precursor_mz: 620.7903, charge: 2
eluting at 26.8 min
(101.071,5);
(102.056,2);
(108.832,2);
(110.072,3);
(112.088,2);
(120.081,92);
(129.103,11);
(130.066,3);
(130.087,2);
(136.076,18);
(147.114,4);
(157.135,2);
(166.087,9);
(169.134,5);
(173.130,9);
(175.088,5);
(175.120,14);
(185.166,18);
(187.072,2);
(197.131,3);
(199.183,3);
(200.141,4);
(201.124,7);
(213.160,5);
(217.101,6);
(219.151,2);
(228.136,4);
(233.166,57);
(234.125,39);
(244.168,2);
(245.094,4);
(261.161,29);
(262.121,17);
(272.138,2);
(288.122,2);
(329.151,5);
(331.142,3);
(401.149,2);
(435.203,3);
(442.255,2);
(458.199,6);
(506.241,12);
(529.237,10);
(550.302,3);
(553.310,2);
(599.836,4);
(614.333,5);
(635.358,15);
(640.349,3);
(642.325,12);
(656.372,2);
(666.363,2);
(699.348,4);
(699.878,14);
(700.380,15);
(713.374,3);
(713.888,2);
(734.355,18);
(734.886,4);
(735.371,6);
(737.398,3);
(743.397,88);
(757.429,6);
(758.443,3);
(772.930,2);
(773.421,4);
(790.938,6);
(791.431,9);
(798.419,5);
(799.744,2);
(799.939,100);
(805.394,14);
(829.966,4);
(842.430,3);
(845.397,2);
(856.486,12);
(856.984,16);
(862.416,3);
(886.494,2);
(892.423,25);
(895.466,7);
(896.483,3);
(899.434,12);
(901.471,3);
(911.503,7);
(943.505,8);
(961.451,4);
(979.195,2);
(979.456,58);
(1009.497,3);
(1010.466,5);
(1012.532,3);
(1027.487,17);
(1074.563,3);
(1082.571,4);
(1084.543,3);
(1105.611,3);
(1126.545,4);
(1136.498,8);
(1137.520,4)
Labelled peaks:
* 175.120 = y1 +R
* 435.203 = y3 +ME
* 506.241 = y4 +A
* 734.355 = y6 +LD
* 805.394 = y7 +A
* 892.423 = y8 +S
* 979.456 = y9 +S
* 262.121 = b2 +NF
* 961.451 = y9-H2O
* 245.094 = b2-NH3
* 331.142 = b3-H2O
* 234.125 = a2
* 102.056 = immonium E
* 112.088 = immonium R-NH3
* 120.081 = immonium F
Shortlist:
1. NFSSALDAMER: 99%
Modified residues: none
Calculated mass: 1239.5554 Da
Precursor mass error: +8.6 ppm
Intensity explained: 30%
Bond coverage: 7 of 10
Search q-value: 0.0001
Protein: Na+/Pi-cotransporter protein (DEACI_1305, A0A8S0WF42)
Protein positions: 443-453
Organism: Acididesulfobacillus acetoxydans
Order not fixed by the main ion series: N1-F2, L6-D7, M9-E10
Probable co-eluting peptide: LVQGERDLYF, charge 2, m/z 620.32; its peaks: y1 166.087, b2 213.160, y2 329.151, b7 798.419, y7 899.434, b8 911.503, y8 1027.487, b9 1074.563

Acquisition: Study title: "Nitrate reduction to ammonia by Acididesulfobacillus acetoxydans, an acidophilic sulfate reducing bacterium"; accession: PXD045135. Sample origin: Acididesulfobacillus acetoxydans. Experimental condition: strain: DSM 29876; material: cells; medium: anoxic basal medium with glycerol and yeast extract; time: mid-exponential phase; treatment: nitrate as electron acceptor (20 mM nitrate). The digestion used trypsin. The fragmentation method was HCD, and the measurements were made on Orbitrap Exploris 480.